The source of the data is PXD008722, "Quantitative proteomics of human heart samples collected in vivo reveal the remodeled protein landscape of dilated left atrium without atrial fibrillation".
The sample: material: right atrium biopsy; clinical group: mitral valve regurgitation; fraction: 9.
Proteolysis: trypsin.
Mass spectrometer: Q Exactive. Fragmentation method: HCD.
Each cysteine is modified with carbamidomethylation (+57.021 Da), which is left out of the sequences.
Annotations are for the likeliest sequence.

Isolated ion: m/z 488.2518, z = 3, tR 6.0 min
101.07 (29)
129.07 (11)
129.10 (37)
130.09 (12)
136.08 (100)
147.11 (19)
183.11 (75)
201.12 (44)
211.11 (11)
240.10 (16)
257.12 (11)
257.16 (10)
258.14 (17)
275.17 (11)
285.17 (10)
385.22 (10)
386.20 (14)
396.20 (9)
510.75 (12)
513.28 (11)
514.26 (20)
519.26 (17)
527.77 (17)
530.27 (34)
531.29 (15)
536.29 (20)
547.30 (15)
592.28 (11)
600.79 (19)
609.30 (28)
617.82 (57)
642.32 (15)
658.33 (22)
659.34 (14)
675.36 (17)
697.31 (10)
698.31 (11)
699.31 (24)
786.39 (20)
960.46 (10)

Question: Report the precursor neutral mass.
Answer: It is 1461.734 Da, since (m/z − 1.00728) × 3 gives that value.

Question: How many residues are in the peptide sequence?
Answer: 11 residues in total.

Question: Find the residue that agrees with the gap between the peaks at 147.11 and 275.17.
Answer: Delta = 128.06; match: glutamine (Q) (residue mass 128.06).

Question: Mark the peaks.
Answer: 136.08 (imm(Y)), 617.82 (y9 2+), 201.12 (a2), 129.10 (y1-H2O), 530.27 (b4-H2O), 101.07 (imm(Q)), 609.30 (y9-NH3 2+), 658.33 (b5-H2O), 514.26 (y4-NH3), 536.29 (y8 2+), 786.39 (b6-H2O), 147.11 (y1), 258.14 (y2-NH3), 527.77 (y8-NH3 2+), 531.29 (y4), 642.32 (y5-NH3), 547.30 (int(VYRQ)), 659.34 (y5), 386.20 (y3-NH3), 130.09 (y1-NH3), 275.17 (y2), 513.28 (y4-H2O), 211.11 (b2-H2O), 257.12 (int(QQ)), 257.16 (y2-H2O), 285.17 (int(RQ)), 385.22 (y3-H2O)

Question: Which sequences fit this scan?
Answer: EVYRQQQQQQK (0.99)

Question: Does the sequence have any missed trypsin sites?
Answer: Missed after R4; count 1.

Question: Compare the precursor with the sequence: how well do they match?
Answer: The expected m/z is 488.2514, making the error +0.8 ppm.